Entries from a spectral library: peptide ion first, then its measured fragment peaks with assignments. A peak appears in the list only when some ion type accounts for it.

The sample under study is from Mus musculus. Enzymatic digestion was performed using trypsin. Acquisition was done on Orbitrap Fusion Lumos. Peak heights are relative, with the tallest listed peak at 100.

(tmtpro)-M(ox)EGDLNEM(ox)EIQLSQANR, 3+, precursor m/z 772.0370
  mz:175.118 int:18 y1
  mz:216.097 int:7 internal SQ
  mz:228.133 int:6 internal LN
  mz:242.149 int:11 internal IQ
  mz:244.092 int:9 internal NE
  mz:259.074 int:21 internal EM(ox)-18
  mz:272.134 int:8 y2-17
  mz:277.084 int:29 internal EM(ox)
  mz:289.161 int:15 y2
  mz:343.171 int:6 y3-17
  mz:360.197 int:20 y3
  mz:391.126 int:9 internal NEM(ox)
  mz:452.248 int:24 b1
  mz:488.256 int:21 y4
  mz:575.288 int:78 y5
  mz:581.291 int:15 b2
  mz:638.311 int:9 b3
  mz:688.372 int:58 y6
  mz:689.338 int:22 b4-64
  mz:753.338 int:85 b4
  mz:798.418 int:16 y7-18
  mz:802.425 int:13 b5-64
  mz:816.429 int:100 y7
  mz:866.421 int:51 b5
  mz:916.467 int:16 b6-64
  mz:929.513 int:44 y8
  mz:962.453 int:7 b6-18
  mz:980.464 int:33 b6
  mz:1040.542 int:8 y9-18
  mz:1045.509 int:16 b7-64
  mz:1058.555 int:31 y9
  mz:1092.488 int:14 b7-17
  mz:1109.506 int:58 b7
  mz:1141.591 int:13 y10-64
  mz:1205.587 int:7 y10
  mz:1321.588 int:9 b9-64
ID confidence: near certain

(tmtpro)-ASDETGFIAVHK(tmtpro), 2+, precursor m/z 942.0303
  mz:110.071 int:11 Imm-H
  mz:120.080 int:5 Imm-F
  mz:305.214 int:28 intact tag
  mz:348.256 int:9 a1
  mz:376.251 int:29 b1
  mz:451.319 int:74 y1
  mz:463.282 int:7 b2
  mz:578.310 int:36 b3
  mz:588.378 int:100 y2
  mz:679.354 int:6 a4
  mz:687.446 int:31 y3
  mz:707.352 int:20 b4
  mz:758.484 int:35 y4
  mz:808.400 int:12 b5
  mz:865.421 int:19 b6
  mz:871.567 int:12 y5
  mz:984.494 int:15 a7
  mz:1012.490 int:38 b7
  mz:1075.658 int:8 y7
  mz:1125.574 int:27 b8
  mz:1196.611 int:35 b9
  mz:1295.676 int:16 b10
ID confidence: near certain